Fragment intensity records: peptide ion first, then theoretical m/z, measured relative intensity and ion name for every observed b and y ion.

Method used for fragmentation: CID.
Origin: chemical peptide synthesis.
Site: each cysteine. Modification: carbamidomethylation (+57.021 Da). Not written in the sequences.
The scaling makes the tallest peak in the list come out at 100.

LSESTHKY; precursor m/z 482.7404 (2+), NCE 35
(182.081 33) "y1+"
(201.123 32) "b2+"
(310.176 49) "y2+"
(318.161 4) "y5++"
(330.166 5) "b3+"
(382.682 44) "y6++"
(392.203 51) "b7++"
(417.198 18) "b4+"
(426.198 100) "y7++"
(447.235 18) "y3+"
(518.246 2) "b5+"
(548.283 16) "y4+"
(635.315 60) "y5+"
(655.305 32) "b6+"
(764.357 75) "y6+"
(783.400 44) "b7+"
(851.389 39) "y7+"

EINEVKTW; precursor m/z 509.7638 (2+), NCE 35
(205.097 18) "y1+"
(243.134 8) "b2+"
(306.145 21) "y2+"
(357.177 4) "b3+"
(388.701 13) "y6++"
(434.240 100) "y3+"
(445.243 10) "y7++"
(486.219 9) "b4+"
(533.308 33) "y4+"
(585.288 15) "b5+"
(662.351 18) "y5+"
(713.383 18) "b6+"
(776.394 25) "y6+"
(814.430 7) "b7+"

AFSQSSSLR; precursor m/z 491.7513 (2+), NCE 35
(175.119 3) "y1+"
(219.113 30) "b2+"
(288.203 4) "y2+"
(306.145 10) "b3+"
(339.182 1) "y6++"
(375.235 11) "y3+"
(382.698 36) "y7++"
(434.203 10) "b4+"
(456.233 7) "y8++"
(462.267 18) "y4+"
(521.235 8) "b5+"
(549.299 34) "y5+"
(608.267 5) "b6+"
(677.358 19) "y6+"
(695.299 2) "b7+"
(764.390 100) "y7+"
(808.384 4) "b8+"

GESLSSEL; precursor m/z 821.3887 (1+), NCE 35
(261.145 2) "y2+"
(274.103 2) "b3+"
(348.177 3) "y3+"
(387.187 3) "b4+"
(435.209 18) "y4+"
(474.219 15) "b5+"
(548.293 10) "y5+"
(561.251 31) "b6+"
(635.325 29) "y6+"
(690.294 100) "b7+"

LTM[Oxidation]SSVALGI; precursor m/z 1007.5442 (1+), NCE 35
(373.245 4) "y4+"
(449.206 4) "b4+"
(472.313 4) "y5+"
(536.238 1) "b5+"
(559.345 2) "y6+"
(635.307 12) "b6+"
(646.377 2) "y7+"
(706.344 27) "b7+"
(793.412 6) "y8+"
(819.428 100) "b8+"
(876.450 55) "b9+"
(894.460 11) "y9+"

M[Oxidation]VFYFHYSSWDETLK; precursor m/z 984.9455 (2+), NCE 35
(394.180 28) "b3+"
(490.287 28) "y4+"
(557.243 17) "b4+"
(605.314 17) "y5+"
(633.293 11) "y10++"
(704.311 11) "b5+"
(706.828 11) "y11++"
(740.306 6) "b11++"
(788.359 17) "y12++"
(791.393 17) "y6+"
(841.370 39) "b6+"
(855.351 11) "b13++"
(861.894 100) "y13++"
(878.425 28) "y7+"
(911.428 11) "y14++"
(965.457 83) "y8+"
(1004.433 22) "b7+"
(1091.466 17) "b8+"
(1128.521 89) "y9+"
(1265.580 100) "y10+"
(1412.648 67) "y11+"
(1479.604 22) "b11+"
(1575.711 28) "y12+"
(1608.646 11) "b12+"
(1722.780 11) "y13+"
(1822.778 6) "b14+"

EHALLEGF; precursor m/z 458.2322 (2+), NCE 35
(166.086 53) "y1+"
(223.108 85) "y2+"
(267.109 4) "b2+"
(338.146 4) "b3+"
(347.182 1) "b6++"
(352.150 27) "y3+"
(375.693 23) "b7++"
(393.711 3) "y7++"
(451.230 18) "b4+"
(465.234 6) "y4+"
(564.314 50) "b5+"
(578.318 2) "y5+"
(649.356 4) "y6+"
(693.357 100) "b6+"
(750.378 56) "b7+"